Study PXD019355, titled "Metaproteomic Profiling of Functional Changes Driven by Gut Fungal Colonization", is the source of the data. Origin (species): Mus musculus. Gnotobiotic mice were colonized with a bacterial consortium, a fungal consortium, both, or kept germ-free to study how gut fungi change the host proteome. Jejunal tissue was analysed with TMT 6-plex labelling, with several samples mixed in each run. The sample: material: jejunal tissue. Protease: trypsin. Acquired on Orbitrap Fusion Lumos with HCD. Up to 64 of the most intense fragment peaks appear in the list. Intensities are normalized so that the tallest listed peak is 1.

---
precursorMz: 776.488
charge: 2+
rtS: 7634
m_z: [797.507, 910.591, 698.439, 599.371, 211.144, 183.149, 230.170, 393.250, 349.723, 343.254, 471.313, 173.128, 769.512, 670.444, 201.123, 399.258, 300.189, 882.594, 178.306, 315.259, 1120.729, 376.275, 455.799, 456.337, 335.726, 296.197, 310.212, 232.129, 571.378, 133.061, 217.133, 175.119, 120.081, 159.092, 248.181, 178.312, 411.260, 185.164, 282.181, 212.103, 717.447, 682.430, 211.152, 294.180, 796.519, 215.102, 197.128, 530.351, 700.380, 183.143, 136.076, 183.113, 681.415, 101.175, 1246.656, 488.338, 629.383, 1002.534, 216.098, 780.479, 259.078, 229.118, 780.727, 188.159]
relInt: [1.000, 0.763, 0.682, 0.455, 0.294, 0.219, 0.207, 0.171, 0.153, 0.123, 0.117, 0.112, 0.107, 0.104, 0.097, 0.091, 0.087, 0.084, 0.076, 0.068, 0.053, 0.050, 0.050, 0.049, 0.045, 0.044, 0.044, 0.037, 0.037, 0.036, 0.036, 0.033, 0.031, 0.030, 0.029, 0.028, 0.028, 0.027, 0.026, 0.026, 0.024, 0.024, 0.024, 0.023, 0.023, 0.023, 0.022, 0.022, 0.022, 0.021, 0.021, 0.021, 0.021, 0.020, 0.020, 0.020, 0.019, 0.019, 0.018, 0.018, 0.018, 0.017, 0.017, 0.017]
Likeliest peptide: (+229.16)-LQQVVLPLVTVN (very high, 99%)
Modifications: a TMT 6/10/11-plex tag on the N-terminus | Calculated monoisotopic mass: 1550.9599 Da | Matched intensity: 78% | Backbone bonds with an ion: 9 of 11 | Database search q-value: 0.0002 | Protein's organism: Mus musculus | Precursor neutral mass: 1550.961 Da | Order taken from the database: P7-L8, V9-T10
Labelled peaks: 133.061 is y1, 173.128 is int. VT-28, 183.113 is int. VT-18, 183.149 is int. LP-28, 201.123 is int. VT, 211.144 is int. LP, 215.102 is y2-17, 230.170 is tag ion, 232.129 is y2, 282.181 is int. VTV-18, 300.189 is int. VTV, 310.212 is int. VLP, 315.259 is a1, 343.254 is b1, 411.260 is int. PLVT, 471.313 is b2, 571.378 is a3, 599.371 is b3, 670.444 is a4, 681.415 is b4-17, 698.439 is b4, 769.512 is a5, 780.479 is b5-17, 797.507 is b5, 882.594 is a6, 910.591 is b6, 1120.729 is b8